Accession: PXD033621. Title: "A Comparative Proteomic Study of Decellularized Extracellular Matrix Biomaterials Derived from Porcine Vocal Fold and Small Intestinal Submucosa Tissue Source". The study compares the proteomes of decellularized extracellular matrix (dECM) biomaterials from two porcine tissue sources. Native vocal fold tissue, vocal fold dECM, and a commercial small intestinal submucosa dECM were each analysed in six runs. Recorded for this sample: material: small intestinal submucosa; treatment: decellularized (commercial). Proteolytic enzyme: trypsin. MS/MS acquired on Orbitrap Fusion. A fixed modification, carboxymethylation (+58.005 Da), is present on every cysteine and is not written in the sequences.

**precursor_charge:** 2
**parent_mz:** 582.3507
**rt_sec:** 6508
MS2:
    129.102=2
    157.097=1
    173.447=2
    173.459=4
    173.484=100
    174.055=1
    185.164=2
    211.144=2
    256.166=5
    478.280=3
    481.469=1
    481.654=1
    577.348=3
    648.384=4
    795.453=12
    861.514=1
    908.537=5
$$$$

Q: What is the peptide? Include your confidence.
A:
1. GVVIFAVGVFR (prob. 0.99)

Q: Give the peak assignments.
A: 129.102 a2, 157.097 b2, 256.166 b3, 478.280 y4, 577.348 y5, 648.384 y6, 795.453 y7, 908.537 y8

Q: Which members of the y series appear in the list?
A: y4, y5, y6, y7 and y8.

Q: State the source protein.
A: Collagen alpha-5(VI) chain (COL6A5, A0A8D1H7U8), residues 750 to 760 (shared; other genes: 12).

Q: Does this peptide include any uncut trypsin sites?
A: There are none.

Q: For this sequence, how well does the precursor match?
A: The expected m/z is 582.3504, making the error +0.5 ppm.